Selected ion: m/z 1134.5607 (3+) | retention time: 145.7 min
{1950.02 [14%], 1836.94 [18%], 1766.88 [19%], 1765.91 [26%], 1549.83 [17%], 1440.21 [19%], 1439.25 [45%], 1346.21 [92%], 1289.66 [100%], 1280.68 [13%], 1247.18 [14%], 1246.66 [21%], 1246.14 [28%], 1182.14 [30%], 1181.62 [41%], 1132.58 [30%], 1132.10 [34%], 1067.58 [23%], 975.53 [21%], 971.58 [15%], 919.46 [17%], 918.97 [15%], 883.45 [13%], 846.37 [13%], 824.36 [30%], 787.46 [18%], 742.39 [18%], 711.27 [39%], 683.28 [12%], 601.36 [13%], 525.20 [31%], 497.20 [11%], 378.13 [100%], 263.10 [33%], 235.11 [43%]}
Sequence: DFDFWLSEVEALLASEDYGKDLASVNNLLK
Posterior probability: 99%
Calculated monoisotopic mass: 3400.6715 Da | Share of listed intensity explained: 82% | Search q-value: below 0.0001
Peak assignments:
378.13,b3
1289.66,y24^2
1346.21,y25^2
1439.25,y26^2
235.11,a2
1181.62,y22^2
711.27,b5
1132.10,y21^2
263.10,b2
525.20,b4
824.36,b6
1246.14,y23^2
1765.91,y16
1067.58,y20^2
975.53,y18^2
787.46,y7
1836.94,y17
1549.83,y14
971.58,y9
918.97,y17^2
1950.02,y18
1280.68,y24-H2O^2
883.45,y16^2
601.36,y5
683.28,a5
497.20,a4

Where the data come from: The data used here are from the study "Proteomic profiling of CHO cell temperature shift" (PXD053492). Organism: Cricetulus griseus. Sample details: strain: CHO-K1 (monoclonal antibody producing); material: cells; medium: SFM-II; treatment: temperature shift to 31 °C. Cleaved with trypsin. Setup: Orbitrap Eclipse, HCD.